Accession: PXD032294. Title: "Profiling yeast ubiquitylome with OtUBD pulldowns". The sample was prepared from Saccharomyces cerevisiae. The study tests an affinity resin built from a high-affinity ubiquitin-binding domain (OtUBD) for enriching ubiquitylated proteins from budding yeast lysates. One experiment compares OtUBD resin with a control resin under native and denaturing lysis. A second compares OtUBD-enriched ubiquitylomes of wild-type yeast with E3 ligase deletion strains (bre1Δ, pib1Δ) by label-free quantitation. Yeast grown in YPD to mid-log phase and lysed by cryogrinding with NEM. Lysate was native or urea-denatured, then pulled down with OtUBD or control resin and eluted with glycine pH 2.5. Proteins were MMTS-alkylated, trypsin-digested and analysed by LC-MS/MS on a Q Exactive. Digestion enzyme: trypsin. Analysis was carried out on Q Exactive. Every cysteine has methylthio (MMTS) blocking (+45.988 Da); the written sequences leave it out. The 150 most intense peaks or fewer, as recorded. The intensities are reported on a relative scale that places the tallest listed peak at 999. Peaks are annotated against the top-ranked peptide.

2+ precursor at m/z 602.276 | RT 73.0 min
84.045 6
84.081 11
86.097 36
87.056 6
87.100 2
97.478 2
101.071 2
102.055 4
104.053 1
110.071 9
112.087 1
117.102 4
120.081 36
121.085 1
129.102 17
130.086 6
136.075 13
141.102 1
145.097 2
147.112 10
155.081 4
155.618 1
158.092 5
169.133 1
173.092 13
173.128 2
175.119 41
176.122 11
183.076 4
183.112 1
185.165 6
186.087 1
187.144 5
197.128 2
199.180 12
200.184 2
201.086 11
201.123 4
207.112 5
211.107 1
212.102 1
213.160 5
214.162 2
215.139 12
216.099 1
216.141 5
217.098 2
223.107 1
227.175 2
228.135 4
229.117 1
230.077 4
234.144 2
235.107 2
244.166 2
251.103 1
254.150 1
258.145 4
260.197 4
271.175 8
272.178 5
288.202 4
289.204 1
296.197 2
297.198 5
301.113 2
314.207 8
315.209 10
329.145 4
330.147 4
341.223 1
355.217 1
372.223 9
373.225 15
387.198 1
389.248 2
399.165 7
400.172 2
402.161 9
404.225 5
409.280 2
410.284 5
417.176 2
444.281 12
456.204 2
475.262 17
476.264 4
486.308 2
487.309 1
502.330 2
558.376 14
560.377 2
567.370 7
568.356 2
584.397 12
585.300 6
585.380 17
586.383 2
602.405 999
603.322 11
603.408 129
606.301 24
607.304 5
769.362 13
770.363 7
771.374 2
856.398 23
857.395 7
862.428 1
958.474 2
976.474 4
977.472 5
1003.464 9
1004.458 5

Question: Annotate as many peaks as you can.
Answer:
m/z 84.045: Imm-E-18
m/z 101.071: Imm-Q
m/z 102.055: a1
m/z 104.053: Imm-M
m/z 112.087: Imm-R-17
m/z 120.081: Imm-F
m/z 121.085: Imm-F isotope
m/z 136.075: Imm-Y
m/z 158.092: y1-17
m/z 173.092: a2
m/z 175.119: y1
m/z 176.122: y1 isotope
m/z 183.076: b2-18
m/z 201.086: b2
m/z 387.198: y3-17
m/z 404.225: y3
m/z 417.176: b4-18
m/z 475.262: y4
m/z 476.264: y4 isotope
m/z 606.301: y5
m/z 607.304: y5 isotope
m/z 769.362: y6
m/z 770.363: y6 isotope
m/z 856.398: y7
m/z 857.395: y7 isotope
m/z 1003.464: y8
m/z 1004.458: y8 isotope

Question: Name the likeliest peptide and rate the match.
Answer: EAFSYMATQR (confident, 99%)